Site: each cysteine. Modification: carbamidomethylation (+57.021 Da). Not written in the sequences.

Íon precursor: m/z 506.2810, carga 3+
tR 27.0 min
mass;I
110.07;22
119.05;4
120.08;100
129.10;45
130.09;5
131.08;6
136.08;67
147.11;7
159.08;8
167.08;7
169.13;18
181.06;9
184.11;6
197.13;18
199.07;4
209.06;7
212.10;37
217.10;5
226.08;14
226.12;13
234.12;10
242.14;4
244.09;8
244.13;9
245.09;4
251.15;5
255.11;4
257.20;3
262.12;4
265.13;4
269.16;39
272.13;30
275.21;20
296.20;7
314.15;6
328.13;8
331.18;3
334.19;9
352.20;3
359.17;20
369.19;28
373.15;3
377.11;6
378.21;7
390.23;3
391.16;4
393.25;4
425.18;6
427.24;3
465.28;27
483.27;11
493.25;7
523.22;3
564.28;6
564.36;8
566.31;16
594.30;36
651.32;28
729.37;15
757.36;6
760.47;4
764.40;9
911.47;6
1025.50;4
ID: RDPPQYPVVPVHL
Estimated probability: 99%
Theoretical neutral mass: 1515.8198 Da; Precursor mass error: +0.9 ppm; Intensity explained: 38%; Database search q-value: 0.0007; Taxon: Homo sapiens; Precursor neutral mass: 1515.821 Da; Specificity: one end was not made by the enzyme; Residues the ladder does not order: R1-D2, P4-Q5, P7-V8, P10-V11, H12-L13
What each peak is:
m/z 110.07: imm H
m/z 136.08: imm Y
m/z 251.15: y2-H2O
m/z 255.11: b2-NH3
m/z 269.16: y2
m/z 272.13: b2
m/z 296.20: internal PVV
m/z 334.19: internal PVH
m/z 369.19: b3
m/z 393.25: internal PVVP
m/z 465.28: y4
m/z 564.36: y5
m/z 566.31: b10-H2O++
m/z 594.30: b5
m/z 729.37: a6
m/z 757.36: b6
m/z 760.47: y7

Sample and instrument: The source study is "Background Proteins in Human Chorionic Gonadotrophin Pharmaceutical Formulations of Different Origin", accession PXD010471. Sample organism: Homo sapiens. The study surveys proteins other than human chorionic gonadotrophin in commercial hCG pharmaceutical formulations. Several batches of urine-derived products and one recombinant product were digested and analysed by shotgun proteomics to identify contaminating urinary proteins. Digested with trypsin. Fragmentation by HCD; spectra measured on Q Exactive.